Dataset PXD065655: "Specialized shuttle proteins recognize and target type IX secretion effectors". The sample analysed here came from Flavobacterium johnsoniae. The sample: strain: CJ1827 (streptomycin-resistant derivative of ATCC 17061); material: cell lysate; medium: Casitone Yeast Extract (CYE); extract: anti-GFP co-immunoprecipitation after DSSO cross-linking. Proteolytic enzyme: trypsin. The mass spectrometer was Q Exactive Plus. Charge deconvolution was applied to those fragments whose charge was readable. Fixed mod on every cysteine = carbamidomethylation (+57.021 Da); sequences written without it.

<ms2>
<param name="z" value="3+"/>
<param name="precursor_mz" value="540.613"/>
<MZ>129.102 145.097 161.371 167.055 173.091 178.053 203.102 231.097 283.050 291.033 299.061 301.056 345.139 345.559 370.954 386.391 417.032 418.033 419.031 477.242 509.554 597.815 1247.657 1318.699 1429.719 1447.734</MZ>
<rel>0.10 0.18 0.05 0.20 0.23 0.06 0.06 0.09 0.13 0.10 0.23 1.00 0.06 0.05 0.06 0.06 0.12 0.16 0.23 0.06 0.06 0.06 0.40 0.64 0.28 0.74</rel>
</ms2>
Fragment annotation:
y1-18	129.102
y3^2	145.097
b2	173.091
int TE-28	203.102
int TE	231.097
int ASAD	345.139
y13	1247.657
y14	1318.699
y15-18	1429.719
y15	1447.734
Peptide call: ATEASADAKKESAAAAK
Probability: 0.90
Modifications: none
Monoisotopic mass: 1618.8162 Da
Explained intensity: 52%
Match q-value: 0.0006
Protein: Colicin import membrane protein (SAMN05444388_11162, A0A1M5TBM4)
Position in protein: 63-79